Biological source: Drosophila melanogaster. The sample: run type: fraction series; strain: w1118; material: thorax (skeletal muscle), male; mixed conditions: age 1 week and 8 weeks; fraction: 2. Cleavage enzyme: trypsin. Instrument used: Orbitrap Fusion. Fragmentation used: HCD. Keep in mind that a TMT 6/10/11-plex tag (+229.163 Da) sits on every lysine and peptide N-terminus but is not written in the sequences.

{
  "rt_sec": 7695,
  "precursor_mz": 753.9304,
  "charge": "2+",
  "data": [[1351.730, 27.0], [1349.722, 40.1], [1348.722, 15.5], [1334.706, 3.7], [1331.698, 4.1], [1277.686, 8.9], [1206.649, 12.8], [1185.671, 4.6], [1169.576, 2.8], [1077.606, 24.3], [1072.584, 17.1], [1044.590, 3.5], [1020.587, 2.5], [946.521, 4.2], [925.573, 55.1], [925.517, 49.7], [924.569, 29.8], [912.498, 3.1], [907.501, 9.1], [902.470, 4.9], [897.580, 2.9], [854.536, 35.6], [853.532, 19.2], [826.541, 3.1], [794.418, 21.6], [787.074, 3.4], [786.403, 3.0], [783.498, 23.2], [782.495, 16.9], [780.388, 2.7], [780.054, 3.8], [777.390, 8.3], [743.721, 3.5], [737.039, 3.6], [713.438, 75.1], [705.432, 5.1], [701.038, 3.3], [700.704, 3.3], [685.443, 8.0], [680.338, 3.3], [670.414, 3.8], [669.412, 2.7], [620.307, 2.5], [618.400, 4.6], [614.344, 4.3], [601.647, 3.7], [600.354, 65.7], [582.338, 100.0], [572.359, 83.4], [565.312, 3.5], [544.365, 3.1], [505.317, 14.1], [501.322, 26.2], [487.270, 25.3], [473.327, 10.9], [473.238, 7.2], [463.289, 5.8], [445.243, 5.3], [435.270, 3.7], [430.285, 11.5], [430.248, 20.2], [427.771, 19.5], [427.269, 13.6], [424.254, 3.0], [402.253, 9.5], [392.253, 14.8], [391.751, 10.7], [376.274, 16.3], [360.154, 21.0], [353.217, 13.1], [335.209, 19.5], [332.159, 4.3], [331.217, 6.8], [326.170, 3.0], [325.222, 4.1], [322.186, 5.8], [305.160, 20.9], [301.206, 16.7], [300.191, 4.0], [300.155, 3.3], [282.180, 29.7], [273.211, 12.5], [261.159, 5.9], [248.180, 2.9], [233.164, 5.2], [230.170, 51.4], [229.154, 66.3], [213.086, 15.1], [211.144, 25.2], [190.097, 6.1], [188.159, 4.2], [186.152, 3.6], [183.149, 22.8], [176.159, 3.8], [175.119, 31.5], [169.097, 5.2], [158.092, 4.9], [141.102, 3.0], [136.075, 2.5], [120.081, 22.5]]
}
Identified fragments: 175.119 [y1 +R], 322.186 [y2 +F], 435.270 [y3 +I], 582.338 [y4 +F], 794.418 [y6 +PD], 907.501 [y7 +I], 1020.587 [y8 +I], 1077.606 [y9 +G], 1206.649 [y10 +E], 301.206 [b1 +A], 430.248 [b2 +E], 487.270 [b3 +G], 600.354 [b4 +I], 713.438 [b5 +I], 925.517 [b7 +PD], 1072.584 [b8 +F], 1185.671 [b9 +I], 158.092 [y1-NH3], 305.160 [y2-NH3], 565.312 [y4-NH3], 680.338 [y5-NH3], 777.390 [y6-NH3], 273.211 [a1], 402.253 [a2], 572.359 [a4], 685.443 [a5], 1044.590 [a8], 300.155 [internal-EGI], 326.170 [internal-IPD], 360.154 [internal-PDF], 473.238 [internal-IPDF], 620.307 [internal-PDFIF], 120.081 [immonium F], 230.170 [cleaved tag]
Best match: AEGIIPDFIFR
Posterior probability: 99%
Alternative assignments: none
Mods: only the fixed ones | Elemental formula: C69[13C]4H112N15[15N]O18 | Precursor error: +1.2 ppm | Share of listed intensity explained: 50% | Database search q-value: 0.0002 | Protein: Pickpocket 26 (ppk26, Q9VS73) | Protein positions: 269-279 | Residues the ladder does not order: P6-D7